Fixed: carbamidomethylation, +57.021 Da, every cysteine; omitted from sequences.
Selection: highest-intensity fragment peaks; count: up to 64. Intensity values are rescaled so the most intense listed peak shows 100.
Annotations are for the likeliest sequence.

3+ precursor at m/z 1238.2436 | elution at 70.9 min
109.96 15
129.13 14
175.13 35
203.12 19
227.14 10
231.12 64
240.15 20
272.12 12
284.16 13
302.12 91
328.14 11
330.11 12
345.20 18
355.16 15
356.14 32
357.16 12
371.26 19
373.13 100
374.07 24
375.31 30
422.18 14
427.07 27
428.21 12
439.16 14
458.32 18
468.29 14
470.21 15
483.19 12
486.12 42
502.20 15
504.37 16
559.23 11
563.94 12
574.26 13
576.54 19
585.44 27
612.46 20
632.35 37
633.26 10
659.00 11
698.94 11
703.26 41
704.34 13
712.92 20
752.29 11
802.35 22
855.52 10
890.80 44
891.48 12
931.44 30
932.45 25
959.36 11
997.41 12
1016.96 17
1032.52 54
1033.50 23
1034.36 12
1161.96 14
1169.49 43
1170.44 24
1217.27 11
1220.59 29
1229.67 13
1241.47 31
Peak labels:
  373.13 b4
  302.12 b3
  231.12 b2
  1032.52 y9
  1169.49 y10
  486.12 b5
  703.26 y6
  632.35 y5
  175.13 y1
  375.31 y3
  931.44 y8
  585.44 y10^2
  374.07 b4 M+1
  1170.44 y10 M+1
  1033.50 y9 M+1
  802.35 y7
  712.92 y13^2
  203.12 a2
  504.37 y4
  355.16 b4-H2O
  109.96 H immonium
  468.29 b5-H2O
  284.16 b3-H2O
  704.34 y6 M+1
  633.26 y5 M+1
ID: TEAAIDAADEKIENGEEM[+15.9949]PEEAIAHTEVAQESIR
Confidence: 90%
Other candidates: none close
Error: +0.9 ppm
Intensity explained: 56%
Organism: Salmonella phage
Measured neutral mass: 3711.709 Da

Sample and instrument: The sample was sourced from Salmonella phage SPN3US. Conditions of this sample: material: cells; medium: M9CA medium with glucose. Proteolysis was carried out with trypsin. The mass spectrometer was Orbitrap Fusion Lumos. Fragments were measured at unit resolution, so match them within 0.5 m/z.